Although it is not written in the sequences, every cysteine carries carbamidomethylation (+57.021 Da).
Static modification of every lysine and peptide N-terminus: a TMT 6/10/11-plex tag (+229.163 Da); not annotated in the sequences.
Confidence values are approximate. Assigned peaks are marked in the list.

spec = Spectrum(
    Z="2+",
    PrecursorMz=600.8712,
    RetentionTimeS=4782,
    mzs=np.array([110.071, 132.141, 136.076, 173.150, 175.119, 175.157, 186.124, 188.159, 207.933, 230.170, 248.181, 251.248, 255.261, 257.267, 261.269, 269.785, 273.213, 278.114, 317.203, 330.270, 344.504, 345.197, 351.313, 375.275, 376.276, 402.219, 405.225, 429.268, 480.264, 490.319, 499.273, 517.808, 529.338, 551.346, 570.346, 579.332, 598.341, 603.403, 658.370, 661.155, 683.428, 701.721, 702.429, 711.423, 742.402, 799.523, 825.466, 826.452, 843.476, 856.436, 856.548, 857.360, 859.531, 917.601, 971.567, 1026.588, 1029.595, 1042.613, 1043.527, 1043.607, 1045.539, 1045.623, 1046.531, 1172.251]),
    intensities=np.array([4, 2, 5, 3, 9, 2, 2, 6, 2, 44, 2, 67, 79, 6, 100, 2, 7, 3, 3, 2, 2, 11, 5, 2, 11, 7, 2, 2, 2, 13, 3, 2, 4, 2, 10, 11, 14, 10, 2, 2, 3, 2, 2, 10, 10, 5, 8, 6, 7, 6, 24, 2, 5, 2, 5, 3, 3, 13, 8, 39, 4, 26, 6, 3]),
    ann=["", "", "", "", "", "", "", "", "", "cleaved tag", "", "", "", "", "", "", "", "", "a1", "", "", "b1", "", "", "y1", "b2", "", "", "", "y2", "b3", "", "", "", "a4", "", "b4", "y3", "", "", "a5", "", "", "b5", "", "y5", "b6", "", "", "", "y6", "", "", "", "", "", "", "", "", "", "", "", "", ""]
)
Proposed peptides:
- DGPVLNK | confident, 98%
PTMs: only the fixed ones
Formula: C48[13C]8H95N11[15N]2O15
Theoretical neutral mass: 1199.7280 Da
Mass error: -0.1 ppm
Bond coverage: 6 of 6
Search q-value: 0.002
Measured neutral mass: 1199.728 Da
Residues the ladder does not order: none

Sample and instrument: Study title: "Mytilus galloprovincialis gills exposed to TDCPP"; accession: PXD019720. Species: Mytilus galloprovincialis. Digestion was done with trypsin. Which instrument? LTQ Orbitrap Elite.